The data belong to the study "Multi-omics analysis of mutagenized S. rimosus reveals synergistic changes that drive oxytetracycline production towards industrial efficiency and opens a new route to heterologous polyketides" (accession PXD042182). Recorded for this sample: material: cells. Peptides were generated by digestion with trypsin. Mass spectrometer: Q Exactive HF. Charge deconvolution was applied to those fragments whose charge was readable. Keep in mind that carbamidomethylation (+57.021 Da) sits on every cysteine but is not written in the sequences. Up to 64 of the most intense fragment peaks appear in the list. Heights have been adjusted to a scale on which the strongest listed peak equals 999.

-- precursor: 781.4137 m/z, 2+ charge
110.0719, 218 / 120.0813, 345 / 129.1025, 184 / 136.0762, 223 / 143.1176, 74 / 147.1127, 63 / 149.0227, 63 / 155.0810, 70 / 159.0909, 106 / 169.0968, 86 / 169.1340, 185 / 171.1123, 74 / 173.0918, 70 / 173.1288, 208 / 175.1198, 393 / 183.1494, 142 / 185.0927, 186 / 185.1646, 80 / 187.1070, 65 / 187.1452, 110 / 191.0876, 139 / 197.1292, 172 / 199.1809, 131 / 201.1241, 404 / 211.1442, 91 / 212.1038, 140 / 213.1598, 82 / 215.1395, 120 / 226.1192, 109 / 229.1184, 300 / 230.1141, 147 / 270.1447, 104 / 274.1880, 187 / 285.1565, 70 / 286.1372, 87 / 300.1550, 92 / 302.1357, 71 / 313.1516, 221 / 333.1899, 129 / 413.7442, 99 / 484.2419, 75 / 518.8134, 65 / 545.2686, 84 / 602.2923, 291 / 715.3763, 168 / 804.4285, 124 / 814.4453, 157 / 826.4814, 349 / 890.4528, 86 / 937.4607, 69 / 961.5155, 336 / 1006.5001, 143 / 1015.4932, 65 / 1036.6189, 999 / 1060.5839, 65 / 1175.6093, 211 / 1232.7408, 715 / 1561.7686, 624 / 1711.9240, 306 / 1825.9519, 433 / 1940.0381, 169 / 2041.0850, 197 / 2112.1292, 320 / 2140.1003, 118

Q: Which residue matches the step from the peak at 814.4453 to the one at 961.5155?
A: Measured gap 147.0702 versus residue mass 147.0684: a match to phenylalanine (F).

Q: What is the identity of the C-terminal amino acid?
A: That is arginine (R).

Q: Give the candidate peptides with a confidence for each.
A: SLSVDVFVIGPDGTR (confident)

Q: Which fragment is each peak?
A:
175.1198  y1
333.1899  y3
545.2686  y5
602.2923  y6
715.3763  y7
814.4453  y8
961.5155  y9
1060.5839  y10
1175.6093  y11
201.1241  b2
270.1447  b3-H2O
484.2419  b5-H2O
173.1288  a2
302.1357  int SVD
120.0813  imm F

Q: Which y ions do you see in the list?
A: y1, y3, y5, y6, y7, y8, y9, y10 and y11.